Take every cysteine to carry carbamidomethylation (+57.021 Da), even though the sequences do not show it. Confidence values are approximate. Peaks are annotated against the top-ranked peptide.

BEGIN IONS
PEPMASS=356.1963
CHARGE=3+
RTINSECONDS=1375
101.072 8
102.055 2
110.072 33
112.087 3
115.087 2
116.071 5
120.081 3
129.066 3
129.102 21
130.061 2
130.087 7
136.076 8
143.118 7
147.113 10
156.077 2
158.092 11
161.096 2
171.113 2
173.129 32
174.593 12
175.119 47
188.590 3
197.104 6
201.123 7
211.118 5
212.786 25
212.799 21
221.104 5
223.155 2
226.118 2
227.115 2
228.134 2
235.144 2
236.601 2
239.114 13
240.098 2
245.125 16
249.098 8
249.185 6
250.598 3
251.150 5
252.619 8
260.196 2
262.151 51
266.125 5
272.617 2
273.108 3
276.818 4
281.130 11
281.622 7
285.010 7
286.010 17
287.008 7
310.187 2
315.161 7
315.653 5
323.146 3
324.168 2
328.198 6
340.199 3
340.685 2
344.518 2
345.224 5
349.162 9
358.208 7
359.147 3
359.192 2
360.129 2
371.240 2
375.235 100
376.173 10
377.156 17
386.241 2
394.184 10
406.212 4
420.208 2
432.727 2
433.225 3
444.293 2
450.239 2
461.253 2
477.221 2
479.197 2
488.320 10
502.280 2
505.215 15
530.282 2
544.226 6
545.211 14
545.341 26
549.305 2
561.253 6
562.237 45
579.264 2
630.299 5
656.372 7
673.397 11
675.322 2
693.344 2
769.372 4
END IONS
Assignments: 175.119 = y1 +R | 262.151 = y2 +S | 375.235 = y3 +L | 488.320 = y4 +I | 545.341 = y5 +G | 673.397 = y6 +Q | 394.184 = b3 +QQH | 579.264 = b5 +QG | 158.092 = y1-NH3 | 245.125 = y2-NH3 | 358.208 = y3-NH3 | 656.372 = y6-NH3 | 328.198 = y6-H2O²⁺ | 461.253 = y8-NH3²⁺ | 239.114 = b2-H2O | 240.098 = b2-NH3 | 376.173 = b3-H2O | 377.156 = b3-NH3 | 188.590 = b3-H2O²⁺ | 505.215 = b4-NH3 | 252.619 = b4-H2O²⁺ | 561.253 = b5-H2O | 562.237 = b5-NH3 | 281.130 = b5-H2O²⁺ | 281.622 = b5-NH3²⁺ | 675.322 = b6-NH3 | 101.072 = a1 | 143.118 = internal GI-CO | 171.113 = internal GI | 173.129 = internal LS-CO | 201.123 = internal LS | 266.125 = internal QH | 323.146 = internal HQG | 110.072 = H immonium | 112.087 = R-NH3 immonium
Sequences that fit: {"QQHQGILSR": "confident"}
Formula: C44H75N17O14; Theoretical neutral mass: 1065.5679 Da; Intensity explained: 63%; Bond coverage: 6 of 8; Organism: Homo sapiens; Observed mass: 1065.567 Da

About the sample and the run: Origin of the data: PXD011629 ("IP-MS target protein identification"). Sample conditions: material: SDS-PAGE gel band of immunoprecipitate; treatment: immunoprecipitation with monoclonal antibody; extract: antibody pull-down, in-gel digest. Peptides were generated by digestion with trypsin. Fragmentation = HCD.